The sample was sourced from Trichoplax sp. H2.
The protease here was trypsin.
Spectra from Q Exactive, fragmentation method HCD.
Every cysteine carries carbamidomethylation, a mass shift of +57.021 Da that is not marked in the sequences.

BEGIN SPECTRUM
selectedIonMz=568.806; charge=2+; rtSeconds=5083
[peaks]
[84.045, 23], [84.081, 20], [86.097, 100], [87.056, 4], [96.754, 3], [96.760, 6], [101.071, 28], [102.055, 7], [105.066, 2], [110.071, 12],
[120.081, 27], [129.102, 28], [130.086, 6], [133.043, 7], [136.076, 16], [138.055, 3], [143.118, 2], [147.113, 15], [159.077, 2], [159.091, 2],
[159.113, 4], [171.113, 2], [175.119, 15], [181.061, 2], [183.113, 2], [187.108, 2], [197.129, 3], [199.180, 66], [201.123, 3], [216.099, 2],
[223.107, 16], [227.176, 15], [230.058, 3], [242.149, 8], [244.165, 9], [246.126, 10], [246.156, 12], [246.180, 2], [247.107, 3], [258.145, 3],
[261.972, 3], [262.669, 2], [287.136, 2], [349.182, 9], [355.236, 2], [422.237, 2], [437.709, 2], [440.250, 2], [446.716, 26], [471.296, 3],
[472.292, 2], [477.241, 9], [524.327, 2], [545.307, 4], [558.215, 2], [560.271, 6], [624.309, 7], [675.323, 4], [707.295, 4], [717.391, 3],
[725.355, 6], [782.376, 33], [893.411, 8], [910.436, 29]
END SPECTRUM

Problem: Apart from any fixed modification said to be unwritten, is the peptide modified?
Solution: No.

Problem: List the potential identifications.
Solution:
- LIQGTFQSSR (near certain, 99%)

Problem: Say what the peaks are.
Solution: imm. Q-NH3 at 84.05 | imm. L/I at 86.10 | imm. Q at 101.07 | imm. F at 120.08 | internal GT at 159.08 | y1 at 175.12 | a2 at 199.18 | internal QS at 216.10 | b2 at 227.18 | internal IQ at 242.15 | internal QGT at 287.14 | y3 at 349.18 | b3 at 355.24 | y8-H2O^2 at 446.72 | y4 at 477.24 | y5 at 624.31 | y6 at 725.36 | y7 at 782.38 | y8-NH3 at 893.41 | y8 at 910.44

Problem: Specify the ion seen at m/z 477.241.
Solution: The peak at m/z 477.241 is assigned to y4, which represents the last 4 residues (QSSR), charge 1+.

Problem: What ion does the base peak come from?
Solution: The peak at m/z 86.097 comes from imm. L/I, that is, the immonium ion of leucine or isoleucine.

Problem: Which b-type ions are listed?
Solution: b2 and b3.

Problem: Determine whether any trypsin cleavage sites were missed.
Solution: No site was missed.